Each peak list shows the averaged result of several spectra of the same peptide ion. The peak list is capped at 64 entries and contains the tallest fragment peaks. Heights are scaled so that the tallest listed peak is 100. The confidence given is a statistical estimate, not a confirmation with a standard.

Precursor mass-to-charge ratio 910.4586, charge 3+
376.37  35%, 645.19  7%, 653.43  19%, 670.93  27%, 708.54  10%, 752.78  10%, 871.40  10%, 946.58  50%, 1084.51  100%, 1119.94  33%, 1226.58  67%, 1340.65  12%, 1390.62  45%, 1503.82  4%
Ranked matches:
1. (+229.16)-FDFSWGDAAYHQETLENLK(+229.16) (confidence 90%)
Mods: a TMT 6/10/11-plex tag on the N-terminus and a TMT 6/10/11-plex tag on K19 | Molecular formula: C120[13C]8H183N27[15N]2O37
Labelled peaks: 1084.51 is b7, 1226.58 is b9, 946.58 is y6, 376.37 is y1, 1119.94 is y17²⁺, 670.93 is y9²⁺, 1340.65 is y9, 752.78 is y10²⁺, 1503.82 is y10

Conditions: The sample is from Zea mays. Fragmentation: CID. MS2 resolution: low (0.5 m/z tolerance).